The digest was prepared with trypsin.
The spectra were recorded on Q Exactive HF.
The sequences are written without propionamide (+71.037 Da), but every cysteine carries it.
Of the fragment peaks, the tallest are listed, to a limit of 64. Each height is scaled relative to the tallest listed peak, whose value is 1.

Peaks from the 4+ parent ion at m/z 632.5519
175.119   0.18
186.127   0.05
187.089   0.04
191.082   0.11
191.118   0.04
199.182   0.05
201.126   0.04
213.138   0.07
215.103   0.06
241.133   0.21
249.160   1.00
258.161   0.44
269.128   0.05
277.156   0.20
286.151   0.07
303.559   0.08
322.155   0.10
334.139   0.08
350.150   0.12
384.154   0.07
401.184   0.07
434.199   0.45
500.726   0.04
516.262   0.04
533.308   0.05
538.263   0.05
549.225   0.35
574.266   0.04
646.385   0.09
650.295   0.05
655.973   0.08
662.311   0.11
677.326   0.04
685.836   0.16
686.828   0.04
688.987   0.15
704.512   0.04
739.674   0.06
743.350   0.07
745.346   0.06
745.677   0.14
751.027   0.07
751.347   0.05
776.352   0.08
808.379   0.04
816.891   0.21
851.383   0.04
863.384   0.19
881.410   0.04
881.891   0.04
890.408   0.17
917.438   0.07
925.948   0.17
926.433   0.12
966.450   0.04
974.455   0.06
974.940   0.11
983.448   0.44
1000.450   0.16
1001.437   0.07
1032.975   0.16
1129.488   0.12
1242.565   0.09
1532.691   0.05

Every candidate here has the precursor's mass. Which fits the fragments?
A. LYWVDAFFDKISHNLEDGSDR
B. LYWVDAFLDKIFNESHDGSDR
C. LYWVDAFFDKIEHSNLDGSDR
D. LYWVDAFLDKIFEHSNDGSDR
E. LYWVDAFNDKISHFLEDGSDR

C; LYWVDAFFDKIEHSNLDGSDR. How many b and y ions match? 17 for A, 13 for B, 22 for C, 13 for D and 13 for E.

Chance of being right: 0.99
Peak annotations: 175.119 -> y1 | 215.103 -> int VD | 249.160 -> a2 | 277.156 -> b2 | 322.155 -> int YW-CO | 334.139 -> int DAF | 350.150 -> int YW | 401.184 -> int WVD | 434.199 -> y4 | 500.726 -> y9++ | 538.263 -> int FFDK | 549.225 -> y5 | 655.973 -> y17+++ | 662.311 -> y6 | 677.326 -> b5 | 685.836 -> y12++ | 688.987 -> y18+++ | 743.350 -> y13++ | 751.027 -> y19+++ | 776.352 -> y7 | 808.379 -> y14-NH3++ | 816.891 -> y14++ | 863.384 -> y8 | 881.410 -> y15-H2O++ | 881.891 -> y15-NH3++ | 890.408 -> y15++ | 917.438 -> y16-NH3++ | 925.948 -> y16++ | 974.455 -> y17-H2O++ | 974.940 -> y17-NH3++ | 983.448 -> y17++ | 1000.450 -> y9 | 1032.975 -> y18++ | 1129.488 -> y10 | 1242.565 -> y11